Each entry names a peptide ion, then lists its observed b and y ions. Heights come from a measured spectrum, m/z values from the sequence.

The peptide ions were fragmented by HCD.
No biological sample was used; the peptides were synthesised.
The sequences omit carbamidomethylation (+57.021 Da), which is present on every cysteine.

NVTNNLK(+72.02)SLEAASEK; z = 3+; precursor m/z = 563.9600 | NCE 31
147.113 100 y1
182.097 14 y3^2+
214.119 29 b2
276.155 9 y2
315.166 4 b3
363.187 35 y3
374.198 3 y7^2+
428.730 1 b7^2+
434.225 26 y4
505.262 32 y5
517.772 12 y9^2+
543.252 14 b5
631.335 3 y11^2+
634.304 78 y6
656.336 26 b6
738.881 2 y13^2+
747.388 23 y7
772.384 4 b14^2+
788.415 23 y14^2+
834.420 66 y8
856.452 2 b7
943.484 15 b8
1034.536 18 y9

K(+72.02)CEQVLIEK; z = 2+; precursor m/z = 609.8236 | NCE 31
147.113 100 y1
276.155 87 y2
389.239 18 y3
472.250 2 b7^2+
490.197 1 b3
502.324 31 y4
601.392 6 y5
618.255 3 b4
729.451 16 y6
858.493 39 y7

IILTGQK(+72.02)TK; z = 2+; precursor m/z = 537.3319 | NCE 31
147.113 14 y1
227.175 64 b2
248.160 8 y2
340.259 4 b3
367.706 3 y6^2+
424.248 3 y7^2+
441.307 1 b4
448.277 4 y3
576.335 2 y4
633.357 24 y5
734.404 47 y6
847.488 100 y7
960.572 13 y8

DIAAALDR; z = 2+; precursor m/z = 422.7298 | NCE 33
175.119 67 y1
229.118 56 b2
290.146 7 y2
300.155 16 b3
371.193 3 b4
403.230 15 y3
474.267 42 y4
545.304 59 y5
616.341 100 y6

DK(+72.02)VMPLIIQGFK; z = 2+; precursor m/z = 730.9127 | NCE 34
147.113 6 y1
294.181 3 y2
316.150 100 b2
351.203 8 y3
415.219 49 b3
458.287 3 y8^2+
479.261 16 y4
546.259 1 b4
592.345 20 y5
705.429 8 y6
756.396 1 b6
818.513 4 y7
915.566 54 y8
1046.607 29 y9
1145.675 16 y10

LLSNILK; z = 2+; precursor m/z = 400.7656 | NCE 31
147.113 73 y1
227.175 3 b2
244.166 3 y4^2+
260.197 30 y2
314.207 31 b3
344.224 1 y6^2+
373.281 9 y3
428.250 63 b4
487.324 61 y4
541.334 38 b5
654.419 4 b6
687.440 100 y6

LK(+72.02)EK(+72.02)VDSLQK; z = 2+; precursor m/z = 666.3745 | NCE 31
147.113 28 y1
275.171 16 y2
314.207 66 b2
371.721 1 b5^2+
388.255 5 y3
429.234 6 b6^2+
443.250 16 b3
445.253 1 y7^2+
472.750 2 b7^2+
475.287 26 y4
590.314 37 y5
593.322 1 b9^2+
609.832 32 y9^2+
643.366 13 b4
689.383 29 y6
742.435 7 b5
857.461 3 b6
889.499 43 y7
944.494 4 b7
1018.542 100 y8
1057.578 1 b8
1185.636 1 b9
1218.658 12 y9

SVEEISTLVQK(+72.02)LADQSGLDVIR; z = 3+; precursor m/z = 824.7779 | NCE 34
175.119 42 y1
187.108 45 b2
288.203 17 y2
316.150 26 b3
387.271 29 y3
445.193 36 b4
502.298 22 y4
558.277 13 b5
615.382 6 y5
672.404 35 y6
759.436 59 y7
887.495 42 y8
1002.521 62 y9
1073.559 100 y10
1186.643 54 y11
1386.759 30 y12
1514.817 12 y13

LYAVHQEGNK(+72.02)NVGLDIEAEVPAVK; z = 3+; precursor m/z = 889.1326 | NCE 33
147.113 12 y1
246.181 7 y2
277.155 14 b2
317.218 5 y3
348.192 13 b3
357.213 3 y7^2+
414.271 100 y4
513.340 18 y5
584.319 6 b5
606.804 15 b10^2+
642.382 10 y6
663.826 9 b11^2+
712.378 10 b6
713.360 13 b12^2+
713.419 20 y7
741.870 3 b13^2+
841.420 11 b7
842.462 30 y8
898.442 5 b8
912.468 3 b16^2+
955.546 15 y9
1012.485 17 b9
1070.573 27 y10
1126.563 4 b20^2+
1183.657 6 y11
1212.601 14 b10
1240.678 36 y12
1326.644 21 b11
1339.747 4 y13
1425.712 5 b12
1482.734 4 b13
1710.845 2 b15

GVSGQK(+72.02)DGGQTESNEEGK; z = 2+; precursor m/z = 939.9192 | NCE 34
147.113 9 y1
157.097 20 b2
204.134 43 y2
244.129 9 b3
301.151 5 b4
333.177 27 y3
429.209 10 b5
462.219 19 y4
576.262 22 y5
629.325 11 b6
663.294 69 y6
709.313 4 b14^2+
725.818 9 y13^2+
744.352 8 b7
792.337 31 y7
893.385 48 y8
1021.443 13 y9
1078.465 24 y10
1135.486 87 y11
1250.513 100 y12
1450.629 41 y13
1635.709 6 y15
1722.741 4 y16

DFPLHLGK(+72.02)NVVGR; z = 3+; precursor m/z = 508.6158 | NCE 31
175.119 100 y1
232.140 28 y2
263.103 27 b2
331.209 66 y3
430.277 16 y4
457.775 11 y8^2+
473.239 18 b4
526.304 42 y9^2+
544.320 18 y5
582.846 20 y10^2+
597.319 2 b10^2+
631.372 93 y11^2+
675.364 4 b12^2+
723.382 1 b6
744.436 6 y6
801.458 52 y7
914.542 33 y8
1051.601 5 y9
1193.631 1 b10

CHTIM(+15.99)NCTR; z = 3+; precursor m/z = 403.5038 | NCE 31
175.119 73 y1
256.618 1 b4^2+
276.167 100 y2
512.229 1 b4

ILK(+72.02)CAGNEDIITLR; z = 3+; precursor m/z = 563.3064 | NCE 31
175.119 38 y1
195.129 2 y3^2+
227.175 15 b2
251.671 1 y4^2+
288.203 12 y2
358.194 3 b6^2+
389.251 54 y3
415.215 1 b7^2+
427.292 18 b3
502.335 74 y4
515.780 1 y9^2+
593.792 100 b10^2+
615.419 19 y5
631.314 1 y11^2+
700.858 4 b12^2+
715.381 6 b6
730.446 27 y6
859.488 4 y7
973.531 1 y8
1030.553 2 y9
1299.661 1 b11